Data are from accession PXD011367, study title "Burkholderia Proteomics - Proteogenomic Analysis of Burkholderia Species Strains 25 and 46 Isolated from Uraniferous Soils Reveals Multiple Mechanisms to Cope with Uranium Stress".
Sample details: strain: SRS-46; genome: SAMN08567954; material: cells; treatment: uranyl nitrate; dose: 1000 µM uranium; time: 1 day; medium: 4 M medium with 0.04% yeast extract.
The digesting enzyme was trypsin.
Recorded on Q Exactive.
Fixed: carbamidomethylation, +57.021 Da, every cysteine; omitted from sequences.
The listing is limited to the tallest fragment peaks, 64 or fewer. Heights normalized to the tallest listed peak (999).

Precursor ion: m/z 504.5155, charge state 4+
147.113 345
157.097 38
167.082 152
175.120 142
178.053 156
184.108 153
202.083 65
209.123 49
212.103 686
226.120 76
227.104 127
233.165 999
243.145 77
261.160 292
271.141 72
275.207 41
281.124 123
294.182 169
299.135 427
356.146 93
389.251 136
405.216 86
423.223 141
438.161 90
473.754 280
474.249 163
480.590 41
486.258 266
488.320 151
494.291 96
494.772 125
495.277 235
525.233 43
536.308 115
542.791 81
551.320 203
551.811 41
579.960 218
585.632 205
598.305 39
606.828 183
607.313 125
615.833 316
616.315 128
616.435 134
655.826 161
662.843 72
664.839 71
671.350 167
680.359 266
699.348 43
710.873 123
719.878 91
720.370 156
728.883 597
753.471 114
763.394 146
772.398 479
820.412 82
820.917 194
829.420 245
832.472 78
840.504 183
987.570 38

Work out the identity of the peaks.
m/z 147.11: y1
m/z 184.11: internal PN-CO
m/z 202.08: internal NS
m/z 212.10: internal PN
m/z 227.10: internal PE
m/z 233.17: a2
m/z 243.15: internal NK
m/z 261.16: b2
m/z 275.21: y2
m/z 281.12: internal PNS-H2O
m/z 299.14: internal PNS
m/z 356.15: internal PEE
m/z 389.25: y3
m/z 486.26: y12^3+
m/z 488.32: y4
m/z 494.29: y8^2+
m/z 525.23: internal PNSPE
m/z 585.63: y15^3+
m/z 606.83: y10-H2O^2+
m/z 615.83: y10^2+
m/z 671.35: y11-H2O^2+
m/z 680.36: y11^2+
m/z 719.88: y12-H2O^2+
m/z 720.37: y12-NH3^2+
m/z 728.88: y12^2+
m/z 753.47: y6
m/z 763.39: y13-H2O^2+
m/z 772.40: y13^2+
m/z 820.41: y14-H2O^2+
m/z 829.42: y14^2+
m/z 840.50: y7
m/z 987.57: y8

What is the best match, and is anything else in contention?
IFPNSPEENFSHKVNKK
Estimated confidence: confident, 99%

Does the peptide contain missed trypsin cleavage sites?
Number missed: 2, directly after K13 and K16.